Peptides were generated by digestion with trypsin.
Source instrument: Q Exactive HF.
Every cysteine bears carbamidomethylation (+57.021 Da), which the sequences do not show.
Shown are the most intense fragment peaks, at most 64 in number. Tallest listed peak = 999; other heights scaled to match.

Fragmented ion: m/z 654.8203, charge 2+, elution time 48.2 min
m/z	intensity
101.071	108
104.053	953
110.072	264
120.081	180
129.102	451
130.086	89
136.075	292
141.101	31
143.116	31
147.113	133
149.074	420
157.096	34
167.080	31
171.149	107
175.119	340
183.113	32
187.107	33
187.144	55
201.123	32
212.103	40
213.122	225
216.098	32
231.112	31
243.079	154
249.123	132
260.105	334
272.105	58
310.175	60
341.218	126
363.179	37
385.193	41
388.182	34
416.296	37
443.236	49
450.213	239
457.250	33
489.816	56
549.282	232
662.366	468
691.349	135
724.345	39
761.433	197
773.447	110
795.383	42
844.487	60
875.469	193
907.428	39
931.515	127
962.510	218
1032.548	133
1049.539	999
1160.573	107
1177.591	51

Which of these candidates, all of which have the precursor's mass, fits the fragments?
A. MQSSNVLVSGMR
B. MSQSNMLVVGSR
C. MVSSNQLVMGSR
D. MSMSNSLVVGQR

MQSSNVLVSGMR, option A.

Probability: 90%
Labelled peaks:
y10	1049.54
Imm-M	104.05
y6	662.37
y1	175.12
b2	260.11
y4	450.21
y5	549.28
y9	962.51
y7	761.43
y8	875.47
b2-17	243.08
Imm-Q	101.07
y11-17	1160.57
y11	1177.59
y3	363.18
int SSNV	388.18
int VS	187.11
int QS	216.10
Apparently also in the isolation window: EFTSAEIDKLR/2 at m/z 654.84, with y3 416.30, y6 773.45, y7 844.49, y8 931.52